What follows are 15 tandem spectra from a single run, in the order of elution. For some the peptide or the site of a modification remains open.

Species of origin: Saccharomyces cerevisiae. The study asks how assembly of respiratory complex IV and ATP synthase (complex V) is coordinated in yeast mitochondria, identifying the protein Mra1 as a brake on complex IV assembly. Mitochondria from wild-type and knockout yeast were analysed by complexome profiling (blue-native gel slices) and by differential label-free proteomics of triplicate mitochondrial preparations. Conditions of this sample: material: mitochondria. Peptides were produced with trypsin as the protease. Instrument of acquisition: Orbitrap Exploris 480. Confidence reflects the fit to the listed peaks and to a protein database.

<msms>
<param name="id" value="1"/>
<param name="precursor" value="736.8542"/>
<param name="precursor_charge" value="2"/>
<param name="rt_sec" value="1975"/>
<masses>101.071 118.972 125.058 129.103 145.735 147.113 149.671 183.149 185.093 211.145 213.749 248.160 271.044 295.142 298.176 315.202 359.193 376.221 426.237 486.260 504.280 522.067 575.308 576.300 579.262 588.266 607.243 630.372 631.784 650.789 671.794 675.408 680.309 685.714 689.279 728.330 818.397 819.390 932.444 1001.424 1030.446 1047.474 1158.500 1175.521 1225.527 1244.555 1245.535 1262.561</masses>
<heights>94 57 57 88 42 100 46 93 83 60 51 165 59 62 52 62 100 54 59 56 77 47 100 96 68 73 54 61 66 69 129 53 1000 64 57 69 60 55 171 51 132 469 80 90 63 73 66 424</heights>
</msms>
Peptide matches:
* LPSQN(deam)NNEAQQTK 0.95
Mods: deamidation on N5
Elemental formula: C59H97N19O25
Monoisotopic mass: 1471.6903 Da
Matched intensity: 80%
Protein's organism: Saccharomyces cerevisiae
Precursor neutral mass: 1471.694 Da
Order not fixed by the main ion series: N7-E8
Annotation:
101.071: imm Q
129.103: y(1)-H2O
147.113: y(1)
183.149: a(2)
185.093: internal PS
211.145: b(2)
248.160: y(2)
298.176: b(3)
359.193: y(3)-NH3
376.221: y(3)
426.237: b(4)
486.260: y(4)-H2O
504.280: y(4)
575.308: y(5)
579.262: y(10)-H2O 2+
588.266: y(10) 2+
631.784: y(11) 2+
671.794: y(12)-NH3 2+
680.309: y(12) 2+
728.330: precursor-NH3 2+
818.397: y(7)
932.444: y(8)
1030.446: y(9)-NH3
1047.474: y(9)
1158.500: y(10)-NH3
1175.521: y(10)
1225.527: b(11)
1244.555: y(11)-H2O
1245.535: y(11)-NH3
1262.561: y(11)

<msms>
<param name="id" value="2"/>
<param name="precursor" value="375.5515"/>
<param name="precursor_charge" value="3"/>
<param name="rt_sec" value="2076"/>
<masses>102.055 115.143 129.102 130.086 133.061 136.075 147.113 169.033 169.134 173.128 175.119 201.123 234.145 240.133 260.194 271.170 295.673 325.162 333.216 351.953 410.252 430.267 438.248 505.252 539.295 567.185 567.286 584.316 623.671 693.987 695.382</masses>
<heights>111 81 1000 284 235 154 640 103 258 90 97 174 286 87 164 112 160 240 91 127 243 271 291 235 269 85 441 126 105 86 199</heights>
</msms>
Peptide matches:
* RE(-h2o)GLEKPVSK 0.85
* another sequence or form 0.15
Mods: dehydration on E2
Elemental formula: C49H85N15O15
Monoisotopic mass: 1123.6350 Da
Matched intensity: 65%
Protein's organism: Saccharomyces cerevisiae
Precursor neutral mass: 1123.633 Da
Order not fixed by the main ion series: R1-G3
Annotation:
102.055: imm E
129.102: y(1)-H2O
130.086: y(1)-NH3
147.113: y(1)
234.145: y(2)
271.170: y(5)-NH3 2+
325.162: b(3)
333.216: y(3)
410.252: a(4)
430.267: y(4)
438.248: b(4)
539.295: a(5)
567.286: b(5)
695.382: b(6)

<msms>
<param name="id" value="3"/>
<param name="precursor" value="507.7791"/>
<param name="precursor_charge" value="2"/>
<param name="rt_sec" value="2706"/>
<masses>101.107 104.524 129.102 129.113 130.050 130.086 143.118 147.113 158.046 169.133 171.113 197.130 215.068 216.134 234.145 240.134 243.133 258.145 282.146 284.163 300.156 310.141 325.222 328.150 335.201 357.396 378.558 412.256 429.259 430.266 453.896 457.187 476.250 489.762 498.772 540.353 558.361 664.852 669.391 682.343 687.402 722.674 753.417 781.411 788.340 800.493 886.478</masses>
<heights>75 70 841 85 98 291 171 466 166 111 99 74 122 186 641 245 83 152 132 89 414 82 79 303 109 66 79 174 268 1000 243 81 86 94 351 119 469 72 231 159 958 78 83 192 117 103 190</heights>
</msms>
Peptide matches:
* (fo)-EGLEKPVSK 0.90
Mods: formylation on the N-terminus
Elemental formula: C44H75N11O16
Monoisotopic mass: 1013.5393 Da
Matched intensity: 87%
Protein's organism: Saccharomyces cerevisiae
Precursor neutral mass: 1013.544 Da
Order not fixed by the main ion series: none
Annotation:
101.107: imm K
129.102: y(1)-H2O
130.050: a(1)
130.086: y(1)-NH3
143.118: internal GL-CO
147.113: y(1)
158.046: b(1)
169.133: internal PV-CO
171.113: internal GL
197.130: internal PV
215.068: b(2)
216.134: y(2)-H2O
234.145: y(2)
240.134: internal EK-H2O
243.133: internal LE
258.145: internal EK
284.163: internal PVS
300.156: a(3)
310.141: b(3)-H2O
325.222: internal KPV
328.150: b(3)
335.201: y(6)-H2O 2+
412.256: y(4)-H2O
429.259: y(8) 2+
430.266: y(4)
457.187: b(4)
498.772: precursor-H2O 2+
540.353: y(5)-H2O
558.361: y(5)
669.391: y(6)-H2O
682.343: b(6)
687.402: y(6)
753.417: a(7)
781.411: b(7)
800.493: y(7)

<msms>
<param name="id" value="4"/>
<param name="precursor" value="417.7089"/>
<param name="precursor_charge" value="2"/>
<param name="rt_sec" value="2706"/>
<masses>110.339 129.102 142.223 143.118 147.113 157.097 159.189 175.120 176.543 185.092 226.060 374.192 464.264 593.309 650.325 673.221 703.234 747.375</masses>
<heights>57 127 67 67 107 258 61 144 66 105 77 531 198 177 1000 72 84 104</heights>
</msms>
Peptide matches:
* SPGE(me)FQR 0.85
* another sequence or form 0.15
Mods: methylation on E4
Elemental formula: C36H55N11O12
Monoisotopic mass: 833.4032 Da
Matched intensity: 70%
Protein's organism: Saccharomyces cerevisiae
Precursor neutral mass: 833.403 Da
Order not fixed by the main ion series: E4-Q6
Annotation:
157.097: a(2)
175.120: y(1)
185.092: b(2)
374.192: y(6) 2+
593.309: y(4)
650.325: y(5)
747.375: y(6)

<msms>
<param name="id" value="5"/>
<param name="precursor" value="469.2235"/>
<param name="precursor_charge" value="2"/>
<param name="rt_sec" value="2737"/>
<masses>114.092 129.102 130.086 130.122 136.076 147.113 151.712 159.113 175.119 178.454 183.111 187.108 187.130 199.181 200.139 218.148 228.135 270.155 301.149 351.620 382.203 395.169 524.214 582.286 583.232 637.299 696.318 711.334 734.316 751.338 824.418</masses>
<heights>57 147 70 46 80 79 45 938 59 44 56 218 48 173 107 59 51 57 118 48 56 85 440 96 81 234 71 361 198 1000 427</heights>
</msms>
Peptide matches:
* SVNIEM(diox)GR 0.90
Mods: dioxidation on M6
Elemental formula: C36H64N12O15S
Monoisotopic mass: 936.4335 Da
Matched intensity: 62%
Protein's organism: Saccharomyces cerevisiae
Precursor neutral mass: 936.432 Da
Order not fixed by the main ion series: S1-V2, M6-G7
Annotation:
159.113: a(2)
175.119: y(1)
187.108: b(2)
200.139: internal NI-CO
228.135: internal NI
301.149: b(3)
395.169: y(3)
524.214: y(4)
637.299: y(5)
734.316: y(6)-NH3
751.338: y(6)

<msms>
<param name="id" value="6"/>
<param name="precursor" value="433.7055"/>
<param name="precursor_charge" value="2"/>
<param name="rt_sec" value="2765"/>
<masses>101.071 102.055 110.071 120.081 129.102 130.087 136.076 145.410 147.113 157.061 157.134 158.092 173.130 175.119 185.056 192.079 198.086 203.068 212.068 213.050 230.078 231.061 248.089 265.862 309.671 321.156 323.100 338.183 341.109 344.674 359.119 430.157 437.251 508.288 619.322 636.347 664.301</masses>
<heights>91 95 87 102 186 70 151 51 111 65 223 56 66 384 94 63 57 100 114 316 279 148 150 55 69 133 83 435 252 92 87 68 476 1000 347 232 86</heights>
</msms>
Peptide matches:
* (fo)-DSQAVYR 0.90
Mods: formylation on the N-terminus
Elemental formula: C36H55N11O14
Monoisotopic mass: 865.3930 Da
Matched intensity: 66%
Protein's organism: Saccharomyces cerevisiae
Precursor neutral mass: 865.396 Da
Order not fixed by the main ion series: D1-S2
Annotation:
101.071: imm Q
136.076: imm Y
158.092: y(1)-NH3
175.119: y(1)
203.068: a(2)
213.050: b(2)-H2O
231.061: b(2)
321.156: y(2)-NH3
338.183: y(2)
341.109: b(3)-H2O
359.119: b(3)
430.157: b(4)
437.251: y(3)
508.288: y(4)
619.322: y(5)-NH3
636.347: y(5)

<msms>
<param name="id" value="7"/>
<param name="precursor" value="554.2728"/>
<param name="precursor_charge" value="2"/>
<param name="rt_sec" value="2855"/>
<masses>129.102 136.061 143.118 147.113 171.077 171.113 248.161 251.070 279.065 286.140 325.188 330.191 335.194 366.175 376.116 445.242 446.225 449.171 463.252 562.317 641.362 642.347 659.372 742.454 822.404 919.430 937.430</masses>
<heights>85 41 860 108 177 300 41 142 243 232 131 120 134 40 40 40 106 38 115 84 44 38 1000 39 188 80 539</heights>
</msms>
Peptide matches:
* GLDM(diox)PVQSTK 0.90
Mods: dioxidation on M4
Elemental formula: C45H78N12O18S
Monoisotopic mass: 1106.5278 Da
Matched intensity: 94%
Protein's organism: Saccharomyces cerevisiae
Precursor neutral mass: 1106.531 Da
Order not fixed by the main ion series: G1-L2
Annotation:
129.102: y(1)-H2O
143.118: a(2)
147.113: y(1)
171.113: b(2)
248.161: y(2)
251.070: internal DM(diox)-CO
279.065: internal DM(diox)
286.140: b(3)
325.188: internal PVQ
330.191: y(6) 2+
335.194: y(3)
376.116: internal DM(diox)P
445.242: y(4)-H2O
446.225: y(4)-NH3
449.171: b(4)
463.252: y(4)
562.317: y(5)
641.362: y(6)-H2O
642.347: y(6)-NH3
659.372: y(6)
822.404: y(7)
919.430: y(8)-H2O
937.430: y(8)

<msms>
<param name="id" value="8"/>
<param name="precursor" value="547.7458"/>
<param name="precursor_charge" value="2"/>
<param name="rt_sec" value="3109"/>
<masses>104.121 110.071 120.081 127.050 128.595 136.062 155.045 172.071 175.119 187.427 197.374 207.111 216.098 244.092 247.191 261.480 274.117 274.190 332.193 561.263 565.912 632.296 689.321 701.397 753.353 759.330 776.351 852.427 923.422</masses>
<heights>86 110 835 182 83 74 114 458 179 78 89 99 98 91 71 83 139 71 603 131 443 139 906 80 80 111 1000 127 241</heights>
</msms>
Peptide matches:
* GNFSGAND(me)E(me)R 0.80
* GNFSGANDE(me)R(me) 0.05
Positional isomers that this scan does not fully resolve.
Protein's organism: Saccharomyces cerevisiae
Precursor neutral mass: 1093.477 Da
Annotation (first sequence):
120.081: imm F
155.045: b(2)-NH3
172.071: b(2)
175.119: y(1)
216.098: internal SGA
244.092: internal ND(me)
561.263: y(4)
632.296: y(5)
689.321: y(6)
759.330: y(7)-NH3
776.351: y(7)
923.422: y(8)

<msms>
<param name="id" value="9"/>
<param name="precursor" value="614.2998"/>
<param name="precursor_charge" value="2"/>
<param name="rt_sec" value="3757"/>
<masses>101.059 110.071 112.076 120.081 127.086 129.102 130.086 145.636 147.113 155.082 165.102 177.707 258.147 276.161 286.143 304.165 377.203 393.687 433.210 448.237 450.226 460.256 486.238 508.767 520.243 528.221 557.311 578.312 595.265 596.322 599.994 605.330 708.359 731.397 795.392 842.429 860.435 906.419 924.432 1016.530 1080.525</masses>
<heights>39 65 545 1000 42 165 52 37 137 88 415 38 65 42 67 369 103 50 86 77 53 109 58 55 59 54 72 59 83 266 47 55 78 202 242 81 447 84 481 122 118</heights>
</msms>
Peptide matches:
* FK(fo)ESLM(ox)ATEK 0.80
* (fo)-FKESLM(ox)ATEK 0.10
Positional isomers that this scan does not fully resolve.
Protein's organism: Saccharomyces cerevisiae
Precursor neutral mass: 1226.585 Da
Annotation (first sequence):
120.081: imm F
129.102: y(1)-H2O
130.086: y(1)-NH3
147.113: y(1)
258.147: y(2)-H2O
304.165: b(2)
377.203: y(3)
433.210: b(3)
448.237: y(4)
520.243: b(4)
708.359: y(6)
731.397: y(7)-CH4SO
795.392: y(7)
860.435: y(8)-CH4SO
906.419: y(8)-H2O
924.432: y(8)
1016.530: y(9)-CH4SO
1080.525: y(9)

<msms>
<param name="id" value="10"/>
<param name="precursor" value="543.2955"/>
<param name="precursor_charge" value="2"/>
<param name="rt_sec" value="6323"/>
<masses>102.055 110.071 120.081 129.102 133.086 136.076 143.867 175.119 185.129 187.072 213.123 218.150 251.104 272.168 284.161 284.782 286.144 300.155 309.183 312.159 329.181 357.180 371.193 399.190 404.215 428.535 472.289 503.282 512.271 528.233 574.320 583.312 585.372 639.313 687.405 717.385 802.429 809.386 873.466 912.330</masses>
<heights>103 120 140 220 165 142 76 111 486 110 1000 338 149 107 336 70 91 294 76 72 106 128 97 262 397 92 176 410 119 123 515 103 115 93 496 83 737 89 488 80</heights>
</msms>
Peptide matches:
* (fo)-AIADLAVGEAK 0.85
* another sequence or form 0.15
Mods: formylation on the N-terminus
Elemental formula: C47H80N12O17
Monoisotopic mass: 1084.5764 Da
Matched intensity: 76%
Protein's organism: Saccharomyces cerevisiae
Precursor neutral mass: 1084.576 Da
Order not fixed by the main ion series: A1-I2, G8-E9, A10-K11
Annotation:
102.055: imm E
129.102: y(1)-H2O
185.129: a(2)
187.072: internal AD
213.123: b(2)
218.150: y(2)
284.161: b(3)
300.155: internal IAD
329.181: y(3)-H2O
357.180: internal AVGE
371.193: a(4)
399.190: b(4)
404.215: y(4)
503.282: y(5)
512.271: b(5)
574.320: y(6)
583.312: b(6)
687.405: y(7)
802.429: y(8)
873.466: y(9)

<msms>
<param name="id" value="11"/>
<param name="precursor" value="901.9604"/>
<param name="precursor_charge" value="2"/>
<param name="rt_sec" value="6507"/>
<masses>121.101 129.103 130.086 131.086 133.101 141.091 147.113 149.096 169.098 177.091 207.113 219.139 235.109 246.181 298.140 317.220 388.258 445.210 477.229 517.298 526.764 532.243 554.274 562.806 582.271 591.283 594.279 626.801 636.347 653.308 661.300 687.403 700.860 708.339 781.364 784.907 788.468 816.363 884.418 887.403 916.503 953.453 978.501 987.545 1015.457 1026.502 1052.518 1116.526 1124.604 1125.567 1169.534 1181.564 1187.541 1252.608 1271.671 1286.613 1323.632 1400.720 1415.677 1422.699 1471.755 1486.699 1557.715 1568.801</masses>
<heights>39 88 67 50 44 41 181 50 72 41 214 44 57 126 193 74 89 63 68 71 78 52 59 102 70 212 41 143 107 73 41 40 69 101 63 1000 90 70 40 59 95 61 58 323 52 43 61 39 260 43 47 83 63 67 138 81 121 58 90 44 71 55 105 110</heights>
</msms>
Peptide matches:
* SFPAEFHAQTAVEAAVK 0.99
Mods: none
Elemental formula: C82H123N21O25
Monoisotopic mass: 1801.8999 Da
Matched intensity: 73%
Protein's organism: Saccharomyces cerevisiae
Precursor neutral mass: 1801.906 Da
Order not fixed by the main ion series: S1-F2
Annotation:
129.103: y(1)-H2O
130.086: y(1)-NH3
147.113: y(1)
169.098: internal PA
207.113: a(2)
235.109: b(2)
246.181: y(2)
298.140: internal PAE
317.220: y(3)
388.258: y(4)
445.210: internal FPAE
517.298: y(5)
532.243: b(5)
562.806: y(11) 2+
594.279: b(11) 2+
636.347: y(12) 2+
653.308: internal PAEFHA
661.300: b(6)-H2O
687.403: y(7)
700.860: y(13) 2+
708.339: b(13) 2+
784.907: y(15) 2+
816.363: b(7)
887.403: b(8)
916.503: y(9)
987.545: y(10)
1015.457: b(9)
1116.526: b(10)
1124.604: y(11)
1169.534: b(11)-H2O
1187.541: b(11)
1271.671: y(12)
1286.613: b(12)
1400.720: y(13)
1415.677: b(13)
1471.755: y(14)
1486.699: b(14)
1557.715: b(15)
1568.801: y(15)

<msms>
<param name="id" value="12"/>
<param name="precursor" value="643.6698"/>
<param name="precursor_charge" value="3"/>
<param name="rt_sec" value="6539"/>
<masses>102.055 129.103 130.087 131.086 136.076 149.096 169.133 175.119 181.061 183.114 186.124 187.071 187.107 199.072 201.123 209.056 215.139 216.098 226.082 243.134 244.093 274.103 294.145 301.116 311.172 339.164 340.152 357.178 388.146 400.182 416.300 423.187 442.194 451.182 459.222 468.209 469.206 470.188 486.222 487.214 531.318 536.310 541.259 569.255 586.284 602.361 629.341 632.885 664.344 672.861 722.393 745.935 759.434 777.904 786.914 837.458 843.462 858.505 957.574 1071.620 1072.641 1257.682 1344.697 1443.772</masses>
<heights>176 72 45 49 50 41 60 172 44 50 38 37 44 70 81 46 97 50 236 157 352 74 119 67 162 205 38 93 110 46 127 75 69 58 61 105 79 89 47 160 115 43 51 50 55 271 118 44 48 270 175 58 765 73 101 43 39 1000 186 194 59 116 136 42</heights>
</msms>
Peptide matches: unknown
Precursor neutral mass: 1927.988 Da

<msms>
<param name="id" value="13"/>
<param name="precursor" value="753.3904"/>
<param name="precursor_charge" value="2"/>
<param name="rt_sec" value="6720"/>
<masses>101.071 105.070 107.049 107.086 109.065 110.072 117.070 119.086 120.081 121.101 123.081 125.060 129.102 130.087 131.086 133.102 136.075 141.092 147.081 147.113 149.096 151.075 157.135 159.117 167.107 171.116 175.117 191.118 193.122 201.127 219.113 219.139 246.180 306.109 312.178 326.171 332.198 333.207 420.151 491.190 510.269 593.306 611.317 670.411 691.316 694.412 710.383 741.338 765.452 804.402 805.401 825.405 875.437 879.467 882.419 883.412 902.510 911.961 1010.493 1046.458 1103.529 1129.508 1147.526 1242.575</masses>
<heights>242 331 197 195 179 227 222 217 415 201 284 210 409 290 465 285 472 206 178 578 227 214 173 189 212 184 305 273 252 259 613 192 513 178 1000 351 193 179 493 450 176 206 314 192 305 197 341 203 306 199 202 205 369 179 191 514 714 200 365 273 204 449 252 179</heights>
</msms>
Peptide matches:
* (fo)-YNNAIHAAYTIVK 0.90
Mods: formylation on the N-terminus
Elemental formula: C69H104N18O20
Monoisotopic mass: 1504.7674 Da
Matched intensity: 35%
Protein's organism: Saccharomyces cerevisiae
Precursor neutral mass: 1504.766 Da
Order not fixed by the main ion series: Y1-N2
Annotation:
110.072: imm H
129.102: y(1)-H2O
130.087: y(1)-NH3
136.075: imm Y
147.113: y(1)
246.180: y(2)
306.109: b(2)
420.151: b(3)
491.190: b(4)
694.412: y(6)
741.338: b(6)
765.452: y(7)
883.412: b(8)
902.510: y(8)
1046.458: b(9)
1129.508: b(10)-H2O
1147.526: b(10)
1242.575: b(11)-H2O

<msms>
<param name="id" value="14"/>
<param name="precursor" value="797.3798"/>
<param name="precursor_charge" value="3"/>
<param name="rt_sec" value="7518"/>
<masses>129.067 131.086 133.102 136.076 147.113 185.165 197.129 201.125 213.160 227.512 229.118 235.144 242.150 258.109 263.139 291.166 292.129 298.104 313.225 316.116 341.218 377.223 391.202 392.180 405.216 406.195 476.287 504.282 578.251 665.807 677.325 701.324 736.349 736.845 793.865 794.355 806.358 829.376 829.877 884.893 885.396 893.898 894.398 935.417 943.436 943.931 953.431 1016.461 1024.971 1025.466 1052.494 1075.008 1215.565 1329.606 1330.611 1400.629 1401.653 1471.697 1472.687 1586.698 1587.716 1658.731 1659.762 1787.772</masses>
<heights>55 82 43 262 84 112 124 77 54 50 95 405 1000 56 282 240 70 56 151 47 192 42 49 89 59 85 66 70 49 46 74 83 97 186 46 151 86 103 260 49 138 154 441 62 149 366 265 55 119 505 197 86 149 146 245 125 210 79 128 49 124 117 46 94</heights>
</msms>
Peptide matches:
* GALVYVEADAAN(deam)YVFERDDGSK 0.99
Mods: deamidation on N12
Elemental formula: C105H156N26O38
Monoisotopic mass: 2389.1074 Da
Matched intensity: 80%
Protein's organism: Saccharomyces cerevisiae
Precursor neutral mass: 2389.118 Da
Order not fixed by the main ion series: G1-A2, R17-D18, G20-S21
Annotation:
129.067: b(2)
136.076: imm Y
147.113: y(1)
185.165: internal LV-CO
201.125: internal VE-CO
213.160: internal LV
229.118: internal VE
235.144: internal VY-CO
242.150: b(3)
258.109: internal ADA
263.139: internal VY
291.166: y(3)
298.104: internal EAD-H2O
313.225: a(4)
316.116: internal EAD
341.218: b(4)
406.195: y(4)
476.287: a(5)
504.282: b(5)
665.807: y(11) 2+
677.325: y(6)
701.324: y(12) 2+
736.845: y(13) 2+
794.355: y(14) 2+
806.358: y(7)
829.877: y(15) 2+
885.396: y(16)-H2O 2+
894.398: y(16) 2+
935.417: y(8)-H2O
943.931: y(17) 2+
953.431: y(8)
1016.461: y(18)-H2O 2+
1025.466: y(18) 2+
1052.494: y(9)
1075.008: y(19) 2+
1215.565: y(10)
1330.611: y(11)
1401.653: y(12)
1472.687: y(13)
1587.716: y(14)
1658.731: y(15)
1787.772: y(16)

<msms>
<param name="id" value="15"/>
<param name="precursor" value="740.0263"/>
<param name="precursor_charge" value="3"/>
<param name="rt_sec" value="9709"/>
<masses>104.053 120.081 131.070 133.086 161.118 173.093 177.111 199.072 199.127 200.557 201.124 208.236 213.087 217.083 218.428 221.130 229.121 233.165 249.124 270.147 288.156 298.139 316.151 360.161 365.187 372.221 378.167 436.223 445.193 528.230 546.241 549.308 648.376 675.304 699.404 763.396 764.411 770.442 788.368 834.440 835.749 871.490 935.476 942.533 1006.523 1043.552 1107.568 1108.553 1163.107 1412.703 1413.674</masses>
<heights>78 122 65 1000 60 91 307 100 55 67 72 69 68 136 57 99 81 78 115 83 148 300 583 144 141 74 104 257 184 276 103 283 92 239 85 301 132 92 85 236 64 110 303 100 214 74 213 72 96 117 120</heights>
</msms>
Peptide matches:
* (fo)-STVETFISSMTATADVLAM(ox)AK 0.85
* another sequence or form 0.15
Mods: formylation on the N-terminus and oxidation on M19
Elemental formula: C94H156N22O35S2
Monoisotopic mass: 2217.0545 Da
Matched intensity: 65%
Protein's organism: Saccharomyces cerevisiae
Precursor neutral mass: 2217.057 Da
Order not fixed by the main ion series: S1-T2, F6-M10, M19-K21
Annotation:
104.053: imm M
120.081: imm F
173.093: internal TA
199.072: b(2)-H2O
201.124: y(2)-NH3
217.083: b(2)
221.130: internal TF-CO
229.121: internal VE
249.124: internal TF
288.156: a(3)
298.139: b(3)-H2O
316.151: b(3)
365.187: y(3)
378.167: internal ETF
436.223: y(4)
445.193: b(4)
528.230: b(5)-H2O
546.241: b(5)
549.308: y(5)
648.376: y(6)
675.304: b(6)-H2O
699.404: y(7)-CH4SO
763.396: y(7)
770.442: y(8)-CH4SO
834.440: y(8)
871.490: y(9)-CH4SO
935.476: y(9)
942.533: y(10)-CH4SO
1006.523: y(10)
1107.568: y(11)